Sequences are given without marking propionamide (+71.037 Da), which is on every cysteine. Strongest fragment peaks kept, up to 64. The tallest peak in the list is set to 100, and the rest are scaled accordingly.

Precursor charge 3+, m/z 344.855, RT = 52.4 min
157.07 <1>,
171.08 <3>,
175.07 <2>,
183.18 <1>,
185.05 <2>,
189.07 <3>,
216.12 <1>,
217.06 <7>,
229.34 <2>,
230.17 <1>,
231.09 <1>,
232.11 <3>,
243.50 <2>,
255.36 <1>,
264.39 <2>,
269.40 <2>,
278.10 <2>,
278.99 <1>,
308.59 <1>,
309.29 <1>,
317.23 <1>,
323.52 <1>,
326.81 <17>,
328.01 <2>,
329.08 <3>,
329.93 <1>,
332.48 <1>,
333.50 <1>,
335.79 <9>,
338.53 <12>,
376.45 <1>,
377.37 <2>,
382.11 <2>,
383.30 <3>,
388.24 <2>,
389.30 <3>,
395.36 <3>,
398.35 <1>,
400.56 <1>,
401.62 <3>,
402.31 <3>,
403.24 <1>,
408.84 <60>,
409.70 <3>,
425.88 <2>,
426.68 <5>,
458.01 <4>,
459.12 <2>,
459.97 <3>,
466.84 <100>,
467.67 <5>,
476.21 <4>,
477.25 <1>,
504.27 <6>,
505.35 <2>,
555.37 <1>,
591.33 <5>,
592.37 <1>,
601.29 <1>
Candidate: VNIVEVM(ox)GR
Probability: 30%
Alternatives: none close
Neutral mass: 1031.543 Da
Annotated peaks: y2 at 232.11, y8++ at 466.84

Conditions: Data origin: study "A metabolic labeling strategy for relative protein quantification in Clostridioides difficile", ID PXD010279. Species of origin: Clostridioides difficile 630. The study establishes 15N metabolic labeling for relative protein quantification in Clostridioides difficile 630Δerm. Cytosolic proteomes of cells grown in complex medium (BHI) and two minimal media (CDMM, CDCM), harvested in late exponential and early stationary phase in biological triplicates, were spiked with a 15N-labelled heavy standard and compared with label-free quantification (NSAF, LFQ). Conditions of this sample: strain: 630Δerm; material: cells; extract: cytosolic protein fraction; medium: brain heart infusion (BHI) complex medium; time: late exponential phase; internal standard: 15N-labelled cells grown on 15N-CDCM. The enzyme used for digestion was trypsin. Note that the data were acquired on LTQ Orbitrap Velos with CID fragmentation. Fragments were measured at unit resolution, so match them within 0.5 m/z.